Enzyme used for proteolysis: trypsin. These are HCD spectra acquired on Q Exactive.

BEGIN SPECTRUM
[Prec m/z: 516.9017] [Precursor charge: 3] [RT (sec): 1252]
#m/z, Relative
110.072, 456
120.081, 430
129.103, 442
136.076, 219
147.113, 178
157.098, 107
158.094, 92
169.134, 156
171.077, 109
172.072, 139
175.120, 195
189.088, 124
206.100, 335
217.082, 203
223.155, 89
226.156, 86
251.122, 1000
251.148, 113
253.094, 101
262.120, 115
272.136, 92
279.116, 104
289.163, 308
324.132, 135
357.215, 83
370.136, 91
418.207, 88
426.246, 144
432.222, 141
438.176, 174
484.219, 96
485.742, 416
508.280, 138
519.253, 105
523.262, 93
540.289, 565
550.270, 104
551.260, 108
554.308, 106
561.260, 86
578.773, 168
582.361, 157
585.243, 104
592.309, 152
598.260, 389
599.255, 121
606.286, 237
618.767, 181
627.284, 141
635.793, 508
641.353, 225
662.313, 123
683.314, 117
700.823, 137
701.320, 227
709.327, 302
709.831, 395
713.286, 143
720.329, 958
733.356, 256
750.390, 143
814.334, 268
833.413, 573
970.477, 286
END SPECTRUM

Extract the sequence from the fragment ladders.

Given a precursor m/z of 516.9017 and a charge of 3+, the neutral mass equals 1547.683 Da.

y series from the C-terminal end, starting value H2O + H+ (19.018):
y1 175.120: +156.102 = R
y2 289.163: +114.043 = N
y3 418.207: +129.044 = E
y4 519.253: +101.046 = T
y5 606.286: +87.033 = S
y6 720.329: +114.043 = N
y7 833.413: +113.084 = L/I
y8 970.477: +137.064 = H
End of the y ladder to MH+: 578.21 = a gap that this step does not resolve

Combined: <gap 578.21>HLNSTENR. These steps give only the mass of each gap. L = Leu or Ile.

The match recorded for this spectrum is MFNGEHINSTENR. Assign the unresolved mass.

MFNGE accounts for the 578.21 gap (calc. 578.216).
The peptide's calculated mass is 1547.679 Da.

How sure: 99%
Peak annotations:
110.072  Imm-H
120.081  Imm-F
158.094  y1-NH3
171.077  int ST-H2O
172.072  int NG
175.120  y1
189.088  int ST
251.122  a2
262.120  int FN
272.136  y2-NH3
279.116  b2
289.163  y2
324.132  int GEH
418.207  y3
438.176  int NGEH
485.742  y8++
519.253  y4
578.773  y10++
606.286  y5
627.284  y11-NH3++
635.793  y11++
700.823  y12-NH3++
701.320  y12-NH3++ isotope
709.327  y12++
709.831  y12++ isotope
720.329  y6
833.413  y7
970.477  y8